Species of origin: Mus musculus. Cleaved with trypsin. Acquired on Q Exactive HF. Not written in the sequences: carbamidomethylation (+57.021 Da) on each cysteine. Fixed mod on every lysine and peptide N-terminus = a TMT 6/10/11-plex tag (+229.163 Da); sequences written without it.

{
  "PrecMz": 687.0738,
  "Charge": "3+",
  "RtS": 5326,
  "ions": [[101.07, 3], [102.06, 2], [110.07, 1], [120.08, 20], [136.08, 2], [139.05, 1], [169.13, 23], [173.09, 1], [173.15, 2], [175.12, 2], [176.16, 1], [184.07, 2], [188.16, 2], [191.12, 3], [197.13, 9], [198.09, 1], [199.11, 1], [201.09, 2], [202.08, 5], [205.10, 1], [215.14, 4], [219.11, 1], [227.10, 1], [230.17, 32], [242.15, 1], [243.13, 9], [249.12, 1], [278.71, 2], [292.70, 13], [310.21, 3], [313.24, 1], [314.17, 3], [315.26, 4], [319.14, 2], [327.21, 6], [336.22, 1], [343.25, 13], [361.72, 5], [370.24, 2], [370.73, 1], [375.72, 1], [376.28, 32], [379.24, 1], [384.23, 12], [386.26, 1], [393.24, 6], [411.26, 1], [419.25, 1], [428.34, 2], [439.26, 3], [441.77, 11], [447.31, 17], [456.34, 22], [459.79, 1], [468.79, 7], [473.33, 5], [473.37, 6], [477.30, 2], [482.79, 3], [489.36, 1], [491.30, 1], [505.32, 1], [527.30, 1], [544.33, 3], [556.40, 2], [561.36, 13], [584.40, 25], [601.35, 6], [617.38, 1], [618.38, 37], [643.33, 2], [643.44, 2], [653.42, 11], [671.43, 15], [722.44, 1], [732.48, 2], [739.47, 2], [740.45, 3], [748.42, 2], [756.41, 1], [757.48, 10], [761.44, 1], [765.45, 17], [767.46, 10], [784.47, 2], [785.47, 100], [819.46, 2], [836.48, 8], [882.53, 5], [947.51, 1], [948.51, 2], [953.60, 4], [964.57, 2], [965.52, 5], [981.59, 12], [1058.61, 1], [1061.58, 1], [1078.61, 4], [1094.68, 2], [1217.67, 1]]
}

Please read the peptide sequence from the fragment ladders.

Precursor m/z = 687.0738, charge = 3+, neutral mass = 2058.200 Da.

y ions: C-terminus first, starting mass water plus a proton (19.018):
y1 376.28: +357.26 = K(+229.16)
y2 447.31: +71.03 = A
y3 561.36: +114.05 = N
y4 618.38: +57.02 = G
y5 765.45: +147.07 = F
y6 836.48: +71.03 = A
y7 965.52: +129.04 = E
y8 1078.61: +113.09 = L/I
Whole peptide (MH+) minus the last y ion: 980.60 = a gap, left open

b series (read from the N-terminus; start 1.007, a proton):
b1 343.25: +342.24 = L/I with the terminal +229.16
b2 456.34: +113.09 = L/I
b3 584.40: +128.06 = Q
b4 671.43: +87.03 = S
b5 785.47: +114.04 = N
b6 882.53: +97.06 = P
b7 981.59: +99.06 = V
b8 1094.68: +113.09 = L/I

The peptide assignment is LLQSNPVLEAFGNAK, for which the calculated mass is 2058.188 Da. These steps cannot tell L from I.

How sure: near certain, 99%
Fragment assignments: immonium Q (101.07) | immonium E (102.06) | immonium F (120.08) | int PV-CO (169.13) | int EA-CO (173.09) | int SN-H2O (184.07) | int AF-CO (191.12) | int PV (197.13) | int EA (201.09) | int SN (202.08) | int FG (205.10) | int LE-CO (215.14) | int AF (219.11) | intact tag (230.17) | int LQ (242.15) | int LE (243.13) | int PVL (310.21) | int LEA (314.17) | a1 (315.26) | int FGN (319.14) | b1 (343.25) | y1 (376.28) | a2 (428.34) | int PVLE (439.26) | y2 (447.31) | b2 (456.34) | y3-NH3 (544.33) | a3 (556.40) | y3 (561.36) | b3 (584.40) | y4-NH3 (601.35) | y4 (618.38) | a4 (643.44) | b4-H2O (653.42) | b4 (671.43) | y5-NH3 (748.42) | a5 (757.48) | y5 (765.45) | b5-H2O (767.46) | b5 (785.47) | y6-NH3 (819.46) | y6 (836.48) | b6 (882.53) | y7-H2O (947.51) | y7-NH3 (948.51) | a7 (953.60) | b7-NH3 (964.57) | y7 (965.52) | b7 (981.59) | y8-NH3 (1061.58) | y8 (1078.61) | b8 (1094.68)